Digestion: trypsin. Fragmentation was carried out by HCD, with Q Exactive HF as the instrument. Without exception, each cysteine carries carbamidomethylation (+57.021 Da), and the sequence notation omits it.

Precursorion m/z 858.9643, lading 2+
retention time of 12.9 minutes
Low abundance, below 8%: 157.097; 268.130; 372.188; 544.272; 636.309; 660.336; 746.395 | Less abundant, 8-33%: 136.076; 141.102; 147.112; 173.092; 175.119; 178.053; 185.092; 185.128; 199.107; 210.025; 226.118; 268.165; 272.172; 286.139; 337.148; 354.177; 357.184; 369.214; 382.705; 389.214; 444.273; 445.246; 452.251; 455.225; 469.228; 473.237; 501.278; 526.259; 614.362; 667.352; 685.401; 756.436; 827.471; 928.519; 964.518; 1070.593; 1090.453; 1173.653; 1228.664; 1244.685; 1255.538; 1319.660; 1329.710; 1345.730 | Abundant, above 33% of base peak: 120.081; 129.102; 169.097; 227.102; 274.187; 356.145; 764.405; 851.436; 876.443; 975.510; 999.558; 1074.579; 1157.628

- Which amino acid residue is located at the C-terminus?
  Arginine (R).

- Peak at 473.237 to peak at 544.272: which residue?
  The two peaks differ by 71.035; this matches alanine (A), residue mass 71.037.

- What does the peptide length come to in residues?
  It has 16 residues.

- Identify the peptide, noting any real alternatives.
  ENKTAVVVGTITDDVR
Match confidence: high, 90%

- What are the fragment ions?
  y2: 274.187
y10: 1074.579
y9: 975.510
y8: 876.443
y11: 1173.653
y12: 1244.685
y1: 175.119
y13: 1345.730
b4-H2O: 455.225
y3: 389.214
b4: 473.237
b3-H2O: 354.177
b5-H2O: 526.259
b3: 372.188
b5: 544.272
Further peaks fit a co-eluting peptide: IATTTASAATAAAIGATPR, 2+, precursor 858.47. Ions: b2 185.128, y2 272.172, y5 501.278, y6 614.362, y7 685.401, y8 756.436, y9 827.471, y10 928.519, y11 999.558, y12 1070.593, y13 1157.628, y14 1228.664, y15 1329.710